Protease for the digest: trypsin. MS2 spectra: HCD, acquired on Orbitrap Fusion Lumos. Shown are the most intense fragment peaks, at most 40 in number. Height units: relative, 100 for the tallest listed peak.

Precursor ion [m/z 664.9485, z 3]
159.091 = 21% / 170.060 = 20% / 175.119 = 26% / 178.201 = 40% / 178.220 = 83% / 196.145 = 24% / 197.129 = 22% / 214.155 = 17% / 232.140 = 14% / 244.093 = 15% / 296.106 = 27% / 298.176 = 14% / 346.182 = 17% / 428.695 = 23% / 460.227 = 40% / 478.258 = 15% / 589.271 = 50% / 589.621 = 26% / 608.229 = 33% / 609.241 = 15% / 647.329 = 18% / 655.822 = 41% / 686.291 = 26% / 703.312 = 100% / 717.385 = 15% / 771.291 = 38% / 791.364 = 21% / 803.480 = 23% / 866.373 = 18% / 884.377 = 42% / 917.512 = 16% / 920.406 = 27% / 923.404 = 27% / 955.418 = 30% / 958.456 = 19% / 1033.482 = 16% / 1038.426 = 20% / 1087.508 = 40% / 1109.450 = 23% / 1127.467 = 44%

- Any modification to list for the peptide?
  Yes. On the peptide: carbamidomethylation on C1 and deamidation on N8.

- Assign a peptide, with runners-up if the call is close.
  C(+57.02)YFHYLAN(+0.98)GYNENNGR
Estimated confidence: confident, 99%

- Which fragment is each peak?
  175.119 y1; 232.140 y2; 244.093 internal-NE; 296.106 a2; 346.182 y3; 460.227 y4; 589.271 y5; 608.229 b4; 686.291 y6-17; 703.312 y6; 771.291 b5; 866.373 y7; 884.377 b6; 923.404 y8; 955.418 b7; 1038.426 y9; 1109.450 y10; 1127.467 b9

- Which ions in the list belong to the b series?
  b4, b5, b6, b7 and b9.

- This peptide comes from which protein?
  Complement factor H (CFH, H9H3P6), residues 389 to 404; number of other genes with the same peptide: 2.

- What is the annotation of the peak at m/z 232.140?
  Assignment for m/z 232.140: y2, i.e. the last 2 residues (GR), charge 1+.